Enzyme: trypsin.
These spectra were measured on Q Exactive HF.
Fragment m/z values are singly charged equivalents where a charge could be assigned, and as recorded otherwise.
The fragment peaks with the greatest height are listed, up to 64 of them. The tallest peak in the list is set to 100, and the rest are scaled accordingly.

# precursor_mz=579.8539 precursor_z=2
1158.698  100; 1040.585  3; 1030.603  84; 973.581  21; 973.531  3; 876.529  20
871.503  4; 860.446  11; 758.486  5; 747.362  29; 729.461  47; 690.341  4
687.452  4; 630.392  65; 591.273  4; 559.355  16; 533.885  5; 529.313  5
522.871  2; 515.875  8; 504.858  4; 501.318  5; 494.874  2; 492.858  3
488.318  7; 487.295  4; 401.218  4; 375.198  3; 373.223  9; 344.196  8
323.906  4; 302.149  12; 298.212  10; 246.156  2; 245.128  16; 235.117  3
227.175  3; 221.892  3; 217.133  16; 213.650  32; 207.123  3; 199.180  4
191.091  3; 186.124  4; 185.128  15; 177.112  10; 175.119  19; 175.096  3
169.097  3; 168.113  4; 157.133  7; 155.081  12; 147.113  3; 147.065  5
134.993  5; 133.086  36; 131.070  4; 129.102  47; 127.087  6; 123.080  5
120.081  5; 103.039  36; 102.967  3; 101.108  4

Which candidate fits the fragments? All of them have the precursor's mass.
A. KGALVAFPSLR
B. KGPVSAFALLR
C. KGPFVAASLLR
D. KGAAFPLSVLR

Selected: C, KGPFVAASLLR. Count of matched b and y ions: 6 for A, 8 for B, 12 for C and 6 for D.

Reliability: 0.99
Fragment matches: a1 = 101.108 | imm F = 120.081 | b2-H2O = 168.113 | b2-NH3 = 169.097 | y1 = 175.119 | b2 = 186.124 | internal-GPF = 302.149 | internal-PFV = 344.196 | internal-GPFV = 401.218 | y9++ = 487.295 | y4 = 488.318 | a5 = 501.318 | b5 = 529.313 | y5 = 559.355 | y6 = 630.392 | y7 = 729.461 | b9 = 871.503 | y8 = 876.529 | y9 = 973.581 | y10 = 1030.603 | parent = 1158.698